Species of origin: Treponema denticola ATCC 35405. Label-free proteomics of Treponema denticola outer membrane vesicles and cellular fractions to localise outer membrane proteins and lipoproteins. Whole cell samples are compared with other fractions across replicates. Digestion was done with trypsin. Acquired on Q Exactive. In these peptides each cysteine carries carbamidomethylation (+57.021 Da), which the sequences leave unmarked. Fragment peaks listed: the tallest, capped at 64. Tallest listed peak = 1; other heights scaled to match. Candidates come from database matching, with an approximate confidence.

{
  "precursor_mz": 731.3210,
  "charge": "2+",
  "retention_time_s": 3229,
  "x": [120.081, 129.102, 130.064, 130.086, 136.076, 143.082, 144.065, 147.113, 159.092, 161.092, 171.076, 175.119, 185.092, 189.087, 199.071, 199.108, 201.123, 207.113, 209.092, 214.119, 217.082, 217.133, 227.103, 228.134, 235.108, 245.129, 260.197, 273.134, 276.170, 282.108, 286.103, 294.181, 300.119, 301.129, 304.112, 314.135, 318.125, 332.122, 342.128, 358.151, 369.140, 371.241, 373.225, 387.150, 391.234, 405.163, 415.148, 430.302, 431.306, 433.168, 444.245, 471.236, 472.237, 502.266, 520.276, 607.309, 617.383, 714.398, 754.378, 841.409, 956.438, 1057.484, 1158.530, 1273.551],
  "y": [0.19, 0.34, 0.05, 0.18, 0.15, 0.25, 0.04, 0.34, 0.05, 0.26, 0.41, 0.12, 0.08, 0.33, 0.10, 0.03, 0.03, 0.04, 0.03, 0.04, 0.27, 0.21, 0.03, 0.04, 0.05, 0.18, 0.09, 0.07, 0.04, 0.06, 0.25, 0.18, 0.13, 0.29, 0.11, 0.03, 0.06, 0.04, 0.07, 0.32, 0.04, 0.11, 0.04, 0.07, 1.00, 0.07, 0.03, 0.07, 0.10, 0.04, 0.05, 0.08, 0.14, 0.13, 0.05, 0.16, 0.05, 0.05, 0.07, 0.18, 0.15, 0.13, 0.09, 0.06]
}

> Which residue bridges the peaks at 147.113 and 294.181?
Gap: 147.068 | Match: phenylalanine (F) | Residue mass: 147.068

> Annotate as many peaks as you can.
391.234,y3
171.076,b2-H2O
129.102,y1-H2O
147.113,y1
189.087,b2
217.082,internal TD
161.092,a2
286.103,b3-H2O
217.133,internal PF-CO
120.081,immonium F
245.129,internal PF
130.086,y1-NH3
294.181,y2
841.409,y7
607.309,y5
956.438,y8
502.266,y4-H2O
1057.484,y9
304.112,b3
199.071,internal TD-H2O
1158.530,y10
754.378,y6
387.150,b4-H2O
405.163,b4
1273.551,y11
235.108,internal SF
520.276,y4
276.170,y2-H2O
207.113,internal SF-CO
373.225,y3-H2O
209.092,internal EP-H2O
314.135,internal SEP
227.103,internal EP
199.108,internal EP-CO

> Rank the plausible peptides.
* STDTTN[+0.9840]SFSEPFK (confidence 0.99)

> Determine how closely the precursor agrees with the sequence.
Referenced to the computed m/z of 731.3226, the error is -2.2 ppm.

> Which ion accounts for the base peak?
The peak at m/z 391.234 is y3: the last 3 residues (PFK), charge 1+.